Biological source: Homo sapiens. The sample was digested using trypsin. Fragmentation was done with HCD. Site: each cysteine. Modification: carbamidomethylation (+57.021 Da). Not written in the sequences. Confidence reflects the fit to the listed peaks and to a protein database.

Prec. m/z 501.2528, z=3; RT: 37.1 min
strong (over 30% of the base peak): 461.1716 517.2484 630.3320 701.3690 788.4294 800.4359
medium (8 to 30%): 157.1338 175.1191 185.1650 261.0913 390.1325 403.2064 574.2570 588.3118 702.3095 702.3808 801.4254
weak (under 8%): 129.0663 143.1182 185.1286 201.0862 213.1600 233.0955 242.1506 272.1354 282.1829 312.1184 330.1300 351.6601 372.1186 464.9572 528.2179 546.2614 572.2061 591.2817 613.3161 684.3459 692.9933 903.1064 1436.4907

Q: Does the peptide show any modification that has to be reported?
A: The answer is no.

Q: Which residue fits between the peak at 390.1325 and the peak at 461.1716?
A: The difference is 71.0391, which corresponds to alanine (A), residue mass 71.0371.

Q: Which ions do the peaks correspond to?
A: 701.37 = y6; 517.25 = y4; 630.33 = y5; 800.44 = y7; 461.17 = b4; 261.09 = b2; 574.26 = b5; 403.21 = y3; 390.13 = b3; 175.12 = y1; 157.13 = internal AL-28; 702.31 = b6; 330.13 = internal EEA; 242.15 = internal LQ; 233.10 = a2; 185.13 = internal AL; 613.32 = y5-17; 546.26 = a5; 684.35 = y6-17; 312.12 = internal EEA-18; 272.14 = y2-17; 201.09 = internal EA; 372.12 = b3-18

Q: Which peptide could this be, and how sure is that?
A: MEEALQVAINNNR
Confidence: confident, 99%

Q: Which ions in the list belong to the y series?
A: y1, y3, y4, y5, y6 and y7.

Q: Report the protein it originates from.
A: Probable E3 ubiquitin-protein ligase HERC6 (HERC6, Q8IVU3), residues 1000 to 1012.